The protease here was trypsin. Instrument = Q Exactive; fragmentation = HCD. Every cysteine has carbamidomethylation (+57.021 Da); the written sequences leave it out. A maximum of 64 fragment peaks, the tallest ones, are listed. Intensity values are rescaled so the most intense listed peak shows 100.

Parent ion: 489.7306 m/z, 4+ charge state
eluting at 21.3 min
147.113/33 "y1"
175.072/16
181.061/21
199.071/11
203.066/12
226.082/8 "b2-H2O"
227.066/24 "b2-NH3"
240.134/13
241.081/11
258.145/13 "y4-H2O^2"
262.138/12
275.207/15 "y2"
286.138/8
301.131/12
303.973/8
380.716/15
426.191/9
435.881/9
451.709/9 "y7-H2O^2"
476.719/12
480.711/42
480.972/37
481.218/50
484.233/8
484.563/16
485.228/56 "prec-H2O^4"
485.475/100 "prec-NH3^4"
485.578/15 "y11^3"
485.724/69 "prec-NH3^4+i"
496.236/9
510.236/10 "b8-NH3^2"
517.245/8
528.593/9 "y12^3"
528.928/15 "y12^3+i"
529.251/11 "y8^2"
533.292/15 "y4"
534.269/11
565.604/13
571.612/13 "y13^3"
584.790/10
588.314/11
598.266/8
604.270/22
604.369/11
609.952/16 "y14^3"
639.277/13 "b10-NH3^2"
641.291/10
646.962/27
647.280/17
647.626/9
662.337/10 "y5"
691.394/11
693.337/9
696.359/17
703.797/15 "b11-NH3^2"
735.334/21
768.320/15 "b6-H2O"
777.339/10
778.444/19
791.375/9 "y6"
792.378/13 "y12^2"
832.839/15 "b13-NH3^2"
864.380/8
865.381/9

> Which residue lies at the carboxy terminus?
That is lysine (K).

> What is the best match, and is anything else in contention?
QDEEQRLHEEEEEKK
Estimated confidence: very strong

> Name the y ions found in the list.
y1, y2, y4, y5, y6, y8, y11, y12, y13 and y14.

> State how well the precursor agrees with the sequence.
From the calculated m/z, 489.7290, an error of +3.3 ppm follows.